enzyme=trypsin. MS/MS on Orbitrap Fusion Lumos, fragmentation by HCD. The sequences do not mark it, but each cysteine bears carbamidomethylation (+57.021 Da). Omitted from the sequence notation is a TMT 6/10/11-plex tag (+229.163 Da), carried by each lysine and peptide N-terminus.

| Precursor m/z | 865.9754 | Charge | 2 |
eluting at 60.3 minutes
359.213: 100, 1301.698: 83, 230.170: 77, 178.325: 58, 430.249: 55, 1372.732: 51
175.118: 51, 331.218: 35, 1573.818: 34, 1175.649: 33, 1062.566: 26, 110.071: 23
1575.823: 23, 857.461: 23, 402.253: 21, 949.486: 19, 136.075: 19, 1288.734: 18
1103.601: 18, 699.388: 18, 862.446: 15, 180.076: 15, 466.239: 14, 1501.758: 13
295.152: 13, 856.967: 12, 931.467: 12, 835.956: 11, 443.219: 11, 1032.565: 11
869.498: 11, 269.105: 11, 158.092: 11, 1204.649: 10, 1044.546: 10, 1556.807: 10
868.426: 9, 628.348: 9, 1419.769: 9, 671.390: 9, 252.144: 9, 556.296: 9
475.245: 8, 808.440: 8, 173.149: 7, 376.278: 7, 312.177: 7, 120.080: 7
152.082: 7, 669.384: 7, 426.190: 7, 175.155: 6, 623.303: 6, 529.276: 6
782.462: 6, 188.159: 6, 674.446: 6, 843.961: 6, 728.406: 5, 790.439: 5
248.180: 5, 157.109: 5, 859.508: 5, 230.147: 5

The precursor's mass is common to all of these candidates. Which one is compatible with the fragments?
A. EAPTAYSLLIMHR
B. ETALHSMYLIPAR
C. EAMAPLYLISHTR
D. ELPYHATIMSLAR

Chosen: A (EAPTAYSLLIMHR).

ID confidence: 99%
Interpreted peaks:
110.071  imm H
136.075  imm Y
157.109  y1-H2O
158.092  y1-NH3
175.118  y1
230.170  cleaved tag
269.105  MH internal
295.152  y2-NH3
312.177  y2
331.218  a1
359.213  b1
402.253  a2
426.190  y3-NH3
430.249  b2
443.219  y3
556.296  y4
628.348  b4
669.384  y5
671.390  a5
699.388  b5
782.462  y6
856.967  p-H2O^2
857.461  p-NH3^2
862.446  b6
869.498  y7
931.467  b7-H2O
949.486  b7
1032.565  y8
1044.546  b8-H2O
1062.566  b8
1103.601  y9
1175.649  b9
1204.649  y10
1288.734  b10
1301.698  y11
1372.732  y12
1419.769  b11